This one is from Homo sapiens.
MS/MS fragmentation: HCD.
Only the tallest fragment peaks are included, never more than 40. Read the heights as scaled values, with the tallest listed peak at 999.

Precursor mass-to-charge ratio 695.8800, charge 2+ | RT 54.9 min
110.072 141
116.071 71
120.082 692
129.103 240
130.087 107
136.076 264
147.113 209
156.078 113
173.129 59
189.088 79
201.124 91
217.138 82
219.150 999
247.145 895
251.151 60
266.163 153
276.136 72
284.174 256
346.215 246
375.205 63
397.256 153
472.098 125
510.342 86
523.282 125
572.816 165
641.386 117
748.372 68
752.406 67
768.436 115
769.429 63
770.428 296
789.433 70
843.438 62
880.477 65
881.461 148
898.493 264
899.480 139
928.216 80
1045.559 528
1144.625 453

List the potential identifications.
FVVFQEMLLHK
Confidence: 90%

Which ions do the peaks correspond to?
a2 219.150
b2 247.145
immonium F 120.082
y8 1045.559
y9 1144.625
y6 770.428
y7 898.493
y2 284.174
b3 346.215
y1-H2O 129.103
y1 147.113
y9²⁺ 572.816
y2-H2O 266.163
y3 397.256
y7-NH3 881.461
immonium H 110.072
y8²⁺ 523.282
y5 641.386
y1-NH3 130.087
y4 510.342
FQ internal 276.136
y7-H2O 880.477
VFQ internal 375.205
LH internal 251.151

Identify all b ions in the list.
b2 and b3.

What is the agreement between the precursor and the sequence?
We calculate m/z 695.8812, so the error is -1.7 ppm.

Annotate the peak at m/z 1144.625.
The peak at m/z 1144.625 is the ion y9, which here means the last 9 residues (VFQEMLLHK), charge 1+.

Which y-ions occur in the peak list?
y1, y2, y3, y4, y5, y6, y7, y8 and y9.